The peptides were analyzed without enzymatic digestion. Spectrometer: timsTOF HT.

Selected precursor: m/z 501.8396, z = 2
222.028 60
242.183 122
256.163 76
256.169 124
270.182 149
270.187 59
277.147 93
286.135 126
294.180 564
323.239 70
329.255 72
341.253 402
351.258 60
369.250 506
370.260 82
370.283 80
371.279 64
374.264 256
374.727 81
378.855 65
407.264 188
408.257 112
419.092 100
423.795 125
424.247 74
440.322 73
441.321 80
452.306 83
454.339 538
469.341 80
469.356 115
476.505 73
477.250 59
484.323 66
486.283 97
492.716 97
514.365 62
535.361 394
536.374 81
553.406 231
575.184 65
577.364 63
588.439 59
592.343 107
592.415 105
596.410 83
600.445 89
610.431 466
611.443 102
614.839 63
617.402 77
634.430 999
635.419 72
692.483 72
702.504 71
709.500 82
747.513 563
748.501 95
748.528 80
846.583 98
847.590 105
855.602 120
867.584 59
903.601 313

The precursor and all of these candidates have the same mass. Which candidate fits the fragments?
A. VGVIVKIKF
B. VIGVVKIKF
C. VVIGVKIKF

Pick A, VGVIVKIKF.

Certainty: almost certain
Marked peaks: 256.163 b3, 270.182 int(GVI), 294.180 y2, 341.253 a4, 369.250 b4, 370.283 int(KIK), 374.264 y6++, 407.264 y3, 423.795 y7++, 440.322 int(VIVK), 452.306 y8++, 454.339 int(IVKI), 535.361 y4, 596.410 b6, 617.402 y5-NH3, 634.430 y5, 709.500 b7, 747.513 y6, 846.583 y7, 847.590 y7 iso1, 903.601 y8